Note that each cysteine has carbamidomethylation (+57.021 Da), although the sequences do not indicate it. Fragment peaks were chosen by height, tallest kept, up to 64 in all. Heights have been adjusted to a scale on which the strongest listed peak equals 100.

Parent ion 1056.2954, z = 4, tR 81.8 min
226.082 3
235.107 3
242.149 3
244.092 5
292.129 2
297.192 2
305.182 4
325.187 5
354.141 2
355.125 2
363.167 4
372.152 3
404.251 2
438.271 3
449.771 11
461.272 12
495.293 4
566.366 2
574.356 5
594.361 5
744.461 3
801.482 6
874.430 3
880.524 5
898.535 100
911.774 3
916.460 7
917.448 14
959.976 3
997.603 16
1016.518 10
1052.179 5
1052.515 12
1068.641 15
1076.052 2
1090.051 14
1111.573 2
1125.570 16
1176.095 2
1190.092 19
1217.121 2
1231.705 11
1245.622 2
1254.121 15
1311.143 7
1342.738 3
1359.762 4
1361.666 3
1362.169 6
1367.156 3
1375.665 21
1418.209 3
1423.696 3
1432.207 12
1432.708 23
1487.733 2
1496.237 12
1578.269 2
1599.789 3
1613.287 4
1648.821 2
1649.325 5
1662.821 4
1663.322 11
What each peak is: 226.082 (internal-NE-H2O), 235.107 (internal-FS), 242.149 (internal-LQ), 244.092 (internal-NE), 292.129 (internal-QY), 305.182 (y3), 325.187 (internal-AVPG), 354.141 (internal-EQN-H2O), 363.167 (internal-QYA), 372.152 (internal-EQN), 404.251 (y4), 438.271 (internal-PGGLI), 449.771 (y10++), 461.272 (y5), 495.293 (internal-PGGLIG), 574.356 (y6), 744.461 (y8), 801.482 (y9), 874.430 (b23+++), 880.524 (y10-H2O), 898.535 (y10), 916.460 (b16++), 917.448 (b24+++), 959.976 (b17++), 997.603 (y11), 1016.518 (b18++), 1052.179 (b27+++), 1052.515 (b27+++ M+1), 1068.641 (y12), 1090.051 (b19++), 1125.570 (b20++), 1190.092 (b21++), 1231.705 (y13), 1254.121 (b22++), 1311.143 (b23++), 1342.738 (y14-NH3), 1359.762 (y14), 1367.156 (b24-NH3++), 1375.665 (b24++), 1423.696 (b25-NH3++), 1432.207 (b25++), 1432.708 (b25++ M+1), 1487.733 (b26-NH3++), 1496.237 (b26++), 1613.287 (b28++), 1662.821 (b29++), 1663.322 (b29++ M+1)
What it could be:
  DSDGNITCRPIFSRIVSLFAEQNELQYAVPGGLIGVGTK, 99%
Mass error: -0.1 ppm | Explained intensity: 91% | Cleavages seen: 20 of 38 | Source protein: Eukaryotic translation initiation factor 2 subunit 3 (eIF2gamma, Q24208) | Location: 303-341 | Protein's organism: Drosophila melanogaster | Measured neutral mass: 4221.152 Da | Residues whose order the peaks leave open: D1-V16, G32-L33, G37-K39

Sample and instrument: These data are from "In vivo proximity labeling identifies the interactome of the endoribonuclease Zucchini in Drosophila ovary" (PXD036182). Sampled organism(s): Drosophila melanogaster. The sample: material: ovary; genotype: transgenic Zucchini-TurboID; treatment: bait: Zucchini-TurboID; extract: streptavidin-enriched biotinylated peptides. Proteolysis: trypsin. Spectra were acquired by HCD fragmentation; the instrument was Orbitrap Eclipse.